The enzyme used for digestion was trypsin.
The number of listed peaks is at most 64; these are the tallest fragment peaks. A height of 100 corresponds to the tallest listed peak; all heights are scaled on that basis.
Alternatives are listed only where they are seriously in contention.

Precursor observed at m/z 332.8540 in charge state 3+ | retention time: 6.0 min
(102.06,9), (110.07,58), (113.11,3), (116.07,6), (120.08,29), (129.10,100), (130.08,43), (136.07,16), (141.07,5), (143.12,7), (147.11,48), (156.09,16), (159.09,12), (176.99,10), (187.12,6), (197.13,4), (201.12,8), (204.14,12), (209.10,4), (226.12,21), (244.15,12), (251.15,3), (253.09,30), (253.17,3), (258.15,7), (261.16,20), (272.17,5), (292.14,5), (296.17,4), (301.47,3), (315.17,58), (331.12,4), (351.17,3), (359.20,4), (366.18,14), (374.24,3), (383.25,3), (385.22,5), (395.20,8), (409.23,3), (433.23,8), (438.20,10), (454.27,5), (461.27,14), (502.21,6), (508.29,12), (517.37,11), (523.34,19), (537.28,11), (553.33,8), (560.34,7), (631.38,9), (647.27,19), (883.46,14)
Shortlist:
  LDHAVSLNK: confident
Calculated mass: 995.5400 Da
Explained intensity: 49%
Precursor neutral mass: 995.540 Da
Residues the ladder does not order: D2-H3
Interpreted peaks: {"110.07": "Imm-H", "129.10": "y1-H2O", "147.11": "y1", "201.12": "a2", "258.15": "int AVS", "261.16": "y2", "315.17": "int SLN", "366.18": "b3", "374.24": "y3", "395.20": "int HAVS", "433.23": "y8-H2O^2", "461.27": "y4", "560.34": "y5", "631.38": "y6", "883.46": "y8"}